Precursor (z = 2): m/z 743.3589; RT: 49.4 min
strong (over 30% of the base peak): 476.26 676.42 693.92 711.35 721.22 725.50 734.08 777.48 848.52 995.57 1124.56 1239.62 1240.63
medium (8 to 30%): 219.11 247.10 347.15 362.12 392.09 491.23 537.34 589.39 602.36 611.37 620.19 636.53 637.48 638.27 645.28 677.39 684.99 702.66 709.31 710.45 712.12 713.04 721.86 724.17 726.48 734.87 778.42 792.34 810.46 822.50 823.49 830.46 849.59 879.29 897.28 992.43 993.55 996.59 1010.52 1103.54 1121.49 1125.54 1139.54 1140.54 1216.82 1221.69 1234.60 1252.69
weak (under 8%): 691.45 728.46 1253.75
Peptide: VFDEM[Oxidation]ATSLELSK (99%)
Modifications: oxidation on M5
Calculated monoisotopic mass: 1484.7069 Da
Mass error: -2.4 ppm
Share of listed intensity explained: 67%
Bonds covered: 11 of 12
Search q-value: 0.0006
Protein: Transcriptional attenuator, LytR family (SAMN02745229_04043, A0A1M6G871)
Protein positions: 388-400
Precursor neutral mass: 1484.703 Da
Assignments:
219.11,a2
247.10,b2
347.15,y3
362.12,b3
476.26,y4
491.23,b4
589.39,y5
620.19,b5-H2O or y11++
638.27,b5
676.42,y6
677.39,y6 iso1
691.45,b6-H2O
693.92,y12++
709.31,b6
710.45,b6 iso1
734.08,precursor-H2O++
777.48,y7
778.42,y7 iso1
792.34,b7-H2O
810.46,b7
830.46,y8-H2O
848.52,y8
849.59,y8 iso1
879.29,b8-H2O
897.28,b8
992.43,b9-H2O
993.55,b9-H2O iso1
995.57,y9
996.59,y9 iso1
1010.52,b9
1121.49,b10-H2O
1124.56,y10
1125.54,y10 iso1
1139.54,b10
1140.54,b10 iso1
1234.60,b11-H2O
1239.62,y11
1240.63,y11 iso1
1252.69,b11
1253.75,b11 iso1

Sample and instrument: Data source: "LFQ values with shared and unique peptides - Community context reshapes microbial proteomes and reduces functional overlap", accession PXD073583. Protease: trypsin. The fragments were produced by CID. Fragment m/z values are accurate only to about 0.5.